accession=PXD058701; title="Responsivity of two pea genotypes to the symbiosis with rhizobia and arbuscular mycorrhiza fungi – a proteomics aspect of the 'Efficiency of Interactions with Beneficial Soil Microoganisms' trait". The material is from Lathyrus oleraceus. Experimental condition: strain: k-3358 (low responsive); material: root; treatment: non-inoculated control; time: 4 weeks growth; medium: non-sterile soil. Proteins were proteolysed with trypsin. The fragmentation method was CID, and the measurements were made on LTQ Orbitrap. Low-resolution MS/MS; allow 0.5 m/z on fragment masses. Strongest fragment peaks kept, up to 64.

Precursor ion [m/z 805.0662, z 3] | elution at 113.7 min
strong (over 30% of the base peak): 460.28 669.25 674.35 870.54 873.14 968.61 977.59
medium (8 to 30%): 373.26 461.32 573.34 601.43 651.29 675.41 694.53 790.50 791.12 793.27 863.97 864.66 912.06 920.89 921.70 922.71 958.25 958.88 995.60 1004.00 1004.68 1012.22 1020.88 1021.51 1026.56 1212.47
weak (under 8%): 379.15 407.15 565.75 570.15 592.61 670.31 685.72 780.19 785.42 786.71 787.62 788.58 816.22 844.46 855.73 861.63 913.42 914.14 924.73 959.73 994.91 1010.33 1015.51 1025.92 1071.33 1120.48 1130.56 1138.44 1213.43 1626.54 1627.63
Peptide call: GEGYYVFPLWADNGGITLSPTR (secure)
Modified residues: none
Elemental formula: C112H161N27O33
Theoretical neutral mass: 2412.1750 Da
Error: +0.7 ppm
Intensity explained: 81%
Bond coverage: 14 of 21
Protein: Uncharacterized protein (KIW84_051073, A0A9D5ADD6)
Protein's organism: Pisum sativum
Neutral mass: 2412.177 Da
Assigned peaks: y3 at 373.26, y4 at 460.28, y5 at 573.34, y6 at 674.35, y8 at 844.46, y10 at 1015.51, y11 at 1130.56, y11++ at 565.75, y12++ at 601.43, y13++ at 694.53, y16++ at 873.14, y17++ at 922.71, y18++ at 1004.00, b4 at 407.15, b5 at 570.15, b6 at 669.25, b7 at 816.22, b8 at 913.42, b9 at 1026.56, b10 at 1212.47, b14++ at 785.42, b16++ at 870.54, b17++ at 920.89, b18++ at 977.59, b19++ at 1020.88, y15-H2O++ at 790.50, y16-H2O++ at 863.97, b6-H2O at 651.29, b16-H2O++ at 861.63, b17-H2O++ at 912.06, b18-H2O++ at 968.61, b19-H2O++ at 1012.22, a4 at 379.15, y4 13C at 461.32, b6 13C at 670.31, y6 13C at 675.41, b10 13C at 1213.43